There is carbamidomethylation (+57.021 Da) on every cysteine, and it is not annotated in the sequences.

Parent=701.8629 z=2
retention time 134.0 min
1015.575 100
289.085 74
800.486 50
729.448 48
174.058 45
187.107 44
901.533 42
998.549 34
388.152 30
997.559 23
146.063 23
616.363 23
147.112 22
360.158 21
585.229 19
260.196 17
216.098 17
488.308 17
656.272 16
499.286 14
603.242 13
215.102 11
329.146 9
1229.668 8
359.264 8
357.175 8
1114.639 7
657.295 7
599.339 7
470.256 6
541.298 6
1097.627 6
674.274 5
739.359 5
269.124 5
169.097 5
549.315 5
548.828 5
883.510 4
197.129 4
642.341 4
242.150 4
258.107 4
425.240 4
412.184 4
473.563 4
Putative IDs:
1) (ac)-MDVNTALQEVLK: 99%
PTMs: acetylation on the N-terminus; Chemical formula: C60H103N15O21S; Theoretical neutral mass: 1401.7174 Da; Share of listed intensity explained: 92%; Cleavages seen: 11 of 11; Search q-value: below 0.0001; Measured neutral mass: 1401.711 Da; Order not fixed by the main ion series: none
Assignments: 146.063 a1; 147.112 y1; 174.058 b1; 187.107 internal-DV-CO; 215.102 internal-DV; 216.098 internal-NT; 242.150 internal-LQ; 258.107 internal-QE; 260.196 y2; 289.085 b2; 329.146 internal-DVN; 357.175 internal-QEV; 359.264 y3; 360.158 a3; 388.152 b3; 488.308 y4; 499.286 y9-H2O²⁺; 549.315 y10-NH3²⁺; 585.229 b5-H2O; 599.339 y5-NH3; 603.242 b5; 616.363 y5; 656.272 b6-H2O; 674.274 b6; 729.448 y6; 800.486 y7; 901.533 y8; 997.559 y9-H2O; 998.549 y9-NH3; 1015.575 y9; 1114.639 y10; 1229.668 y11

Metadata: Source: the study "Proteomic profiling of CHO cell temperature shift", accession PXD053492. Derived from Cricetulus griseus. Cells were lysed in RIPA buffer with sonication, then digested with trypsin by semi-automated SP3. Peptides were separated by nano C18 reversed-phase LC with a 150 min gradient and analysed by Orbitrap DDA (top 20 HCD) in positive mode. Sample conditions: strain: CHO-K1 (monoclonal antibody producing); material: cells; medium: SFM-II; treatment: temperature shift to 31 °C. Enzymatic digestion was performed using trypsin. Fragmentation: HCD; instrument: Orbitrap Eclipse.